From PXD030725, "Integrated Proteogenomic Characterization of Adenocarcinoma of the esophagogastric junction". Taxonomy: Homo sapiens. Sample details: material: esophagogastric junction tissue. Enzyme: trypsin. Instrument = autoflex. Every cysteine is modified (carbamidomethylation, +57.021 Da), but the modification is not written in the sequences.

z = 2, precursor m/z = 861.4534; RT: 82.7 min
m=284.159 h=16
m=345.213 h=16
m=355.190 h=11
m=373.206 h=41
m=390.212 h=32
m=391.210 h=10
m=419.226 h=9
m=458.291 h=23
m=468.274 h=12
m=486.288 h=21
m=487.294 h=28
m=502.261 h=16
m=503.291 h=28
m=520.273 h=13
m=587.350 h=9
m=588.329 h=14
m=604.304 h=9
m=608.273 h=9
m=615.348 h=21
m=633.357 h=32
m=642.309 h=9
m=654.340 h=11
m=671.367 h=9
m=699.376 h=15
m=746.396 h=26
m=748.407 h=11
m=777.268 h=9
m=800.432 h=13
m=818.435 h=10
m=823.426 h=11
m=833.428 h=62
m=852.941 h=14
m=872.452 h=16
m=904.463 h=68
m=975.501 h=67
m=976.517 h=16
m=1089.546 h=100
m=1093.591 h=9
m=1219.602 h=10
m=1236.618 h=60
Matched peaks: 284.159 (b3-H2O), 345.213 (a4), 373.206 (b4), 390.212 (y3), 419.226 (int(SALF)), 468.274 (b5-H2O), 486.288 (b5), 503.291 (y4), 615.348 (b6-H2O), 633.357 (b6), 746.396 (y6), 800.432 (b8-H2O), 818.435 (b8), 833.428 (y7), 852.941 (p-NH3++), 872.452 (b9-NH3), 904.463 (y8), 975.501 (y9), 976.517 (b10), 1089.546 (y10), 1219.602 (b12), 1236.618 (y11)
Proposed peptide: LTSALFNAASGWLGWK
Confidence: 99%
Elemental formula: C82H120N20O21
Precursor error: -0.8 ppm
Share of listed intensity explained: 75%
Backbone bonds with an ion: 9 of 15
Protein's organism: Homo sapiens
Observed mass: 1720.892 Da